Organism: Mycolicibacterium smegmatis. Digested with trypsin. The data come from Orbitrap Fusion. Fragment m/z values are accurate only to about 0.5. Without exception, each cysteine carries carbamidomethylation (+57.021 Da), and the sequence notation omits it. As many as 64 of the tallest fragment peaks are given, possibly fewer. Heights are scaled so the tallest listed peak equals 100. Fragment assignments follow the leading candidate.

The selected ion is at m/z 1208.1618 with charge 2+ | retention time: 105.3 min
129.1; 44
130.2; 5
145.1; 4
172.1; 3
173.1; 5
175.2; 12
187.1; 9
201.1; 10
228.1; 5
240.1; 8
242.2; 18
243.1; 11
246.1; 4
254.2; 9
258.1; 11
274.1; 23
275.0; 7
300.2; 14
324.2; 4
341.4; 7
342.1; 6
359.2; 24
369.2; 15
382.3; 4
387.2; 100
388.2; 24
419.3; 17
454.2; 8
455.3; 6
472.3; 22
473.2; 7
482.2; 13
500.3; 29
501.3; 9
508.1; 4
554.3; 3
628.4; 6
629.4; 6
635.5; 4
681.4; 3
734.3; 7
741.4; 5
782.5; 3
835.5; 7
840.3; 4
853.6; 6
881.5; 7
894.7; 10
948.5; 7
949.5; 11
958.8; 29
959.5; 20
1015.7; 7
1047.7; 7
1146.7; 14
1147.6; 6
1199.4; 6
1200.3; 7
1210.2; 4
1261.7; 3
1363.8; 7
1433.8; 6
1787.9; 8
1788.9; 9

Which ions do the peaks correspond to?
y1 +R 175.2
y3 +ML 419.3
y7 835.5
y8 +L 948.5
y9 +V 1047.7
y10 +V 1146.7
y11 +D 1261.7
y13 +AT 1433.8
y17 1787.9
y17++ 894.7
y18++ +K 958.8
b2 +LS 201.1
b3 +G 258.1
b4 +E 387.2
b5 +I 500.3
b6 +K 628.4
b8 +PG 782.5
b9 +V 881.5
y18-H2O++ 949.5
b3-H2O 240.1
b4-H2O 369.2
b5-H2O 482.2
a2 173.1
a4 359.2
a5 472.3
a9 853.6
b4 13C 388.2
b5 13C 501.3
y10 13C 1147.6
y17 13C 1788.9

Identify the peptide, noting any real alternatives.
LSGEIKPGVTATDVVLTVTDMLR
Reliability: 99%

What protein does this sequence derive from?
Aconitate hydratase A (acnA, A0QX20), residues 253 to 275.

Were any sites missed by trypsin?
None were missed.

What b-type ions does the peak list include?
b2, b3, b4, b5, b6, b8 and b9.

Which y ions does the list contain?
y1, y3, y7, y8, y9, y10, y11, y13, y17 and y18.